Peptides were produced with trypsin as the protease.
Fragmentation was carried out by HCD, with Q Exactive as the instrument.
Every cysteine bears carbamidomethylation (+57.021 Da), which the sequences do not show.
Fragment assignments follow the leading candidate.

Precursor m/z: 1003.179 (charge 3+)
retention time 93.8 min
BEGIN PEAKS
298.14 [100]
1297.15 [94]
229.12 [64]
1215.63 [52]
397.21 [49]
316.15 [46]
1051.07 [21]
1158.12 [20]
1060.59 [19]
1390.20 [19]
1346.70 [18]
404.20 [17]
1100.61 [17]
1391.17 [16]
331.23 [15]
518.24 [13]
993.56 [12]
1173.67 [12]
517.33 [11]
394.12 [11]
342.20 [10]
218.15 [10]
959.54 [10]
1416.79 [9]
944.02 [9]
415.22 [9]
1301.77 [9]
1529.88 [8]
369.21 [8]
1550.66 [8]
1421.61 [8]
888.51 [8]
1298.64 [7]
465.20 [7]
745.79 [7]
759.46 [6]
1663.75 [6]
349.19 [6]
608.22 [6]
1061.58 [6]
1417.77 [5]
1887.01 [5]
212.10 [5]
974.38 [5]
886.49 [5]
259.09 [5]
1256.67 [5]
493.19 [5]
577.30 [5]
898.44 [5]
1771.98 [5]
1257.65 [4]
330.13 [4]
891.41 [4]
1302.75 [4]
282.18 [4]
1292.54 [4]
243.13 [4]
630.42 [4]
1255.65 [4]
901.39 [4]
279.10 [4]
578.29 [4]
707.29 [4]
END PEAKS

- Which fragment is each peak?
  y2 = 218.15, b2 = 229.12, int. EL = 243.13, int. EE = 259.09, int. YD = 279.10, b3-H2O = 298.14, b3 = 316.15, int. DDV = 330.13, y3 = 331.23, int. LLD = 342.20, int. YDD = 394.12, b4-H2O = 397.21, b4 = 415.22, int. SVYD = 465.20, int. VYDD = 493.19, y5 = 517.33, b5 = 578.29, y6 = 630.42, y7 = 759.46, y16++ = 886.49, y8 = 888.51, y17++ = 944.02, y9 = 959.54, y18++ = 993.56, y19++ = 1051.07, y10 = 1060.59, y20++ = 1100.61, y21++ = 1158.12, y11 = 1173.67, y22++ = 1215.63, y23++ = 1297.15, y12 = 1301.77, y24++ = 1346.70, y25++ = 1390.20, y13 = 1416.79, y14 = 1529.88, y16 = 1771.98, y17 = 1887.01

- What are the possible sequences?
  1) DLSVYDDVDVDELLDKLTAEEISVLAK 0.99

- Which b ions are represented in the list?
  b2, b3, b4 and b5.